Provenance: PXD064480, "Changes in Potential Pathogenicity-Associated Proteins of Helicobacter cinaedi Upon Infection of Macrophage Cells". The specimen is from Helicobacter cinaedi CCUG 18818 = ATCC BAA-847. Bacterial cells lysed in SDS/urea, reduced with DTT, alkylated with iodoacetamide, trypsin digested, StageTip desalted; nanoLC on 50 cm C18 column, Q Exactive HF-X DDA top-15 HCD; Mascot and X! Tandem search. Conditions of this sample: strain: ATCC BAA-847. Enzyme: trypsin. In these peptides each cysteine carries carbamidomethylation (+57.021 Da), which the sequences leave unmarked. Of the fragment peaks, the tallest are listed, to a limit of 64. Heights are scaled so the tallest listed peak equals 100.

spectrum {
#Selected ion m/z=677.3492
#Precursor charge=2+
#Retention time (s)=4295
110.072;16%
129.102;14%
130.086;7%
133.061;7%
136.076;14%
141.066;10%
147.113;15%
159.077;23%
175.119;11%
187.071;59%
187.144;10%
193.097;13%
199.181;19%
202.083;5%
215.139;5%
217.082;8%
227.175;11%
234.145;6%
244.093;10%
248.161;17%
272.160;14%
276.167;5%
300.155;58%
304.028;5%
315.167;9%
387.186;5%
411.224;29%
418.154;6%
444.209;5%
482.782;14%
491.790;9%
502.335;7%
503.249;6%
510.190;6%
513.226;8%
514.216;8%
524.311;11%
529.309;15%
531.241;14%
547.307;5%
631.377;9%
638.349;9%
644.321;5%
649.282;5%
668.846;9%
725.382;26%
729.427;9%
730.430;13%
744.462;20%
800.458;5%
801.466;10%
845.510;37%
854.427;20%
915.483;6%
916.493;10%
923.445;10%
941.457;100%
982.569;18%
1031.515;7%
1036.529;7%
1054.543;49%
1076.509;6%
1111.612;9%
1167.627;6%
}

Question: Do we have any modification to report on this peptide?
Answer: No reportable modification.

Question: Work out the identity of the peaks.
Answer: 941.457 -> y_8, 187.071 -> b_2, 300.155 -> b_3, 1054.543 -> y_9, 411.224 -> y_3, 725.382 -> y_6, 159.077 -> a_2, 854.427 -> y_7, 199.181 -> int(IL-CO), 248.161 -> y_2, 147.113 -> y_1, 272.160 -> a_3, 129.102 -> y_1-H2O, 136.076 -> imm(Y), 227.175 -> int(IL), 524.311 -> y_4, 923.445 -> y_8-H2O, 315.167 -> int(SNL), 638.349 -> y_5, 217.082 -> int(SE), 1036.529 -> y_9-H2O, 130.086 -> y_1-NH3, 1167.627 -> y_10, 418.154 -> int(SESN), 444.209 -> int(ESNL), 202.083 -> int(SN)

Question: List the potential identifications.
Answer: GEILSESNLYTK [0.99]
Apparently also in the isolation window: DQEHTLEILTR (2+, m/z 677.85): 175.119 -> y_1, 244.093 -> b_2, 276.167 -> y_2, 502.335 -> y_4, 631.377 -> y_5, 744.462 -> y_6, 845.510 -> y_7, 982.569 -> y_8, 1111.612 -> y_9